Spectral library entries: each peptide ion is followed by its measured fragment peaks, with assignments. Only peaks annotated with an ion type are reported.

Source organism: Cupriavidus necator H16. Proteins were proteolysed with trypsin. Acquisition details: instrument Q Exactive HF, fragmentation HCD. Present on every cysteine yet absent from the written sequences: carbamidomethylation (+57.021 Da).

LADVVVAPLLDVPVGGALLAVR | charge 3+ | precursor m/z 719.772
157.133:0.03 = a2
169.134:0.20 = int VP-28
175.119:0.06 = y1
183.149:0.03 = int PL-28
185.128:0.05 = b2
197.129:0.11 = int VP
201.123:0.34 = int LD-28
211.144:0.06 = int PL
229.118:0.16 = int LD
254.150:0.04 = int PVG
300.155:0.14 = b3
314.171:0.03 = int DVV
324.228:0.04 = int PLL
345.224:0.04 = y3
371.228:0.07 = a4
385.208:0.05 = int ADVV
399.224:0.10 = b4
439.255:0.20 = int PLLD
458.309:0.05 = y4
476.800:0.24 = y10^2
498.292:0.13 = b5
538.324:0.07 = int PLLDV
571.393:0.04 = y5
597.361:0.11 = b6
668.398:0.13 = b7
699.451:0.09 = y7
756.473:0.45 = y8
855.541:0.15 = y9
952.594:1.00 = y10
1051.663:0.05 = y11
1106.649:0.04 = b11
1166.690:0.08 = y12
Estimated confidence: 99%

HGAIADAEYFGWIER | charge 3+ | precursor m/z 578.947
120.081:0.80 = immonium F
136.076:1.00 = immonium Y
159.092:0.20 = immonium W
175.119:0.25 = y1
242.150:0.09 = int GAI
379.208:0.08 = b4
417.246:0.13 = y3
450.246:0.08 = b5
565.273:0.23 = b6
603.325:0.14 = y4
636.310:0.23 = b7
660.346:0.75 = y5
765.353:0.54 = b8
807.415:0.45 = y6
928.417:0.22 = b9
970.479:0.20 = y7
Estimated confidence: 99%